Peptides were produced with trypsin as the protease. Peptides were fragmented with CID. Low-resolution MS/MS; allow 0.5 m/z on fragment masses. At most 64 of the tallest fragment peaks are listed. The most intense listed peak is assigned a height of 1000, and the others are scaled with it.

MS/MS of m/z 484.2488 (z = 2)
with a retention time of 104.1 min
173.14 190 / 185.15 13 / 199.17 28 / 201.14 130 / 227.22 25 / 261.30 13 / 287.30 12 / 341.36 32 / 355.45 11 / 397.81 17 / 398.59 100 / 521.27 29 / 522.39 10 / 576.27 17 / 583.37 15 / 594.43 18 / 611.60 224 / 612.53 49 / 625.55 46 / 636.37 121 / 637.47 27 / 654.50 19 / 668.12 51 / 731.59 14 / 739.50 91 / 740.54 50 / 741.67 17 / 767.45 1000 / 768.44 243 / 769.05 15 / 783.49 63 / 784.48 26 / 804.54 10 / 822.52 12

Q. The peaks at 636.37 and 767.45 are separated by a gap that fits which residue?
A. The spacing comes out at 131.08. That corresponds to methionine (M), residue mass 131.04.

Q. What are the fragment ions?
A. y6+ 767.45, y6+ M+1 768.44, a2+ 173.14, b2+ 201.14, y5+ 636.37, y4+ 521.27, y5+ M+1 637.47, y4+ M+1 522.39

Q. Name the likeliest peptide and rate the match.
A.
* TVMDFLNK [99%]

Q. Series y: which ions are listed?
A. y4, y5 and y6.

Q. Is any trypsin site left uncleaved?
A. Count: 0.